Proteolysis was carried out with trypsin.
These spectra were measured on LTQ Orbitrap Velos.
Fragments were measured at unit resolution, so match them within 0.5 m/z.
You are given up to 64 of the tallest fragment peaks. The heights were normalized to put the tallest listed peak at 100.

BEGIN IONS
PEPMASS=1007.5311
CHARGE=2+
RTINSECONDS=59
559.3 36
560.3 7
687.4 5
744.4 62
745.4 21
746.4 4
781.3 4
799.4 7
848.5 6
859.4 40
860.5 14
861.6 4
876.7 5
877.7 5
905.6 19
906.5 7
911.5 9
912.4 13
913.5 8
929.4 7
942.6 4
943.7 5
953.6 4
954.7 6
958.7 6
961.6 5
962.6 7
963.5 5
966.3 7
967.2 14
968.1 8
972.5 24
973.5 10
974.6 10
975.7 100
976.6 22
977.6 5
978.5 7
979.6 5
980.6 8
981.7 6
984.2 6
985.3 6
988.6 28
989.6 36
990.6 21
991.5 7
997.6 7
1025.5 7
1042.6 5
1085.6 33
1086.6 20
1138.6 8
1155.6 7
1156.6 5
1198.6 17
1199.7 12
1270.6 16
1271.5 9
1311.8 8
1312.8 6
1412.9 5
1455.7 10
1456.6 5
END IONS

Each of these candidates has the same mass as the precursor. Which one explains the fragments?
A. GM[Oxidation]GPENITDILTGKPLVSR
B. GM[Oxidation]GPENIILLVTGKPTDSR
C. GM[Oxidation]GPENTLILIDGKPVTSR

Final answer: C, GM[Oxidation]GPENTLILIDGKPVTSR.

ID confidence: 99%
Labelled peaks: 559.3 = y5; 687.4 = y6; 744.4 = y7; 859.4 = y8; 972.5 = y9; 1085.6 = y10; 1198.6 = y11; 1311.8 = y12; 1412.9 = y13; 905.6 = y17++; 929.4 = b9; 1042.6 = b10; 1155.6 = b11; 1270.6 = b12; 1455.7 = b14; 799.4 = b8-NH3; 911.5 = b9-H2O; 912.4 = b9-NH3; 1025.5 = b10-NH3; 1138.6 = b11-NH3; 560.3 = y5 isotope; 745.4 = y7 isotope; 860.5 = y8 isotope; 913.5 = b9-NH3 isotope; 973.5 = y9 isotope; 1086.6 = y10 isotope; 1156.6 = b11 isotope; 1199.7 = y11 isotope; 1271.5 = b12 isotope; 1312.8 = y12 isotope; 1456.6 = b14 isotope